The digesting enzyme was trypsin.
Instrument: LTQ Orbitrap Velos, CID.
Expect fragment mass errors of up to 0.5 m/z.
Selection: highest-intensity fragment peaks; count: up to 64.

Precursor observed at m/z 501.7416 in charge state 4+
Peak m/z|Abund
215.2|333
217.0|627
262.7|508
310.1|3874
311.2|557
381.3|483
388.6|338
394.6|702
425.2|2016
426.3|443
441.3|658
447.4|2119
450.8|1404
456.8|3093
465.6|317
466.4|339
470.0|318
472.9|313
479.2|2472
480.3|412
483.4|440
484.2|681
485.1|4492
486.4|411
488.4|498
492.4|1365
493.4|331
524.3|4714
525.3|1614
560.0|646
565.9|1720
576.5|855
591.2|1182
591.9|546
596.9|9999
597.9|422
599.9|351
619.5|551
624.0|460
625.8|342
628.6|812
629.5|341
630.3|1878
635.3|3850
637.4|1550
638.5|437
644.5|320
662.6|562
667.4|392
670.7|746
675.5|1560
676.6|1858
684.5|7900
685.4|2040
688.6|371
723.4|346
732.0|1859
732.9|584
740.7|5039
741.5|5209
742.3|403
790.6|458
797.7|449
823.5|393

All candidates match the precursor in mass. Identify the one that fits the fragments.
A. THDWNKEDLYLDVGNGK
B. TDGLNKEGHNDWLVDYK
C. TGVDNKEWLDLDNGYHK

B: TDGLNKEGHNDWLVDYK. The matched b and y ions number 6 for A, 21 for B and 7 for C.

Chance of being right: 99%
Interpreted peaks: 310.1 [y2 +YK]; 425.2 [y3 +D]; 524.3 [y4 +V]; 637.4 [y5 +L]; 823.5 [y6 +W]; 624.0 [y10^2+]; 596.9 [y15^3+]; 635.3 [y16^3+ +D]; 217.0 [b2 +TD]; 591.2 [b11^2+]; 684.5 [b12^2+ +W]; 456.8 [b12^3+]; 740.7 [b13^2+ +L]; 565.9 [b15^3+ +VD]; 484.2 [b5-NH3]; 675.5 [b12-H2O^2+]; 732.0 [b13-H2O^2+]; 426.3 [y3 isotope]; 525.3 [y4 isotope]; 638.5 [y5 isotope]